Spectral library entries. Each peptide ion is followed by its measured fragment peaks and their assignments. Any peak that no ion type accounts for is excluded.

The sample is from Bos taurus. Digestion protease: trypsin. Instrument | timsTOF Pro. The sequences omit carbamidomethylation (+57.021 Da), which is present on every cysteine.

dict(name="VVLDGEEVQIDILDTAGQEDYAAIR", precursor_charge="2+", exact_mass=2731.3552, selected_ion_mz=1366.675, mz=[288.198,430.283,708.356,742.359,837.402,841.433,965.460,969.488,1022.488,1082.557,1093.524,1194.583,1310.683,1422.669,2732.344], intensity=[2,2,1,2,2,2,2,1,7,4,2,2,6,3,100], assignment=["y2","y4","y6","b7","y7","b8","y8","b9","y9","b10","y10","y11","b12","y13","parent"])
P(correct): 99%

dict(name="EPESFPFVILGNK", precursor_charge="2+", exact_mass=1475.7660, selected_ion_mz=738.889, mz=[314.133,338.133,344.195,425.164,431.261,457.278,517.805,544.339,570.358,572.227,643.410,730.380,887.531,1034.596,1121.630,1347.721], intensity=[2,2,2,8,8,3,3,14,2,8,7,3,100,17,13,7], assignment=["PES internal","b3-H2O","PFV internal","b4-H2O","y4","PFVI internal","y9++","y5","PFVIL internal","b5-H2O","y6","parent-NH3++","y8","y9","y10","y12"])
P(correct): 99%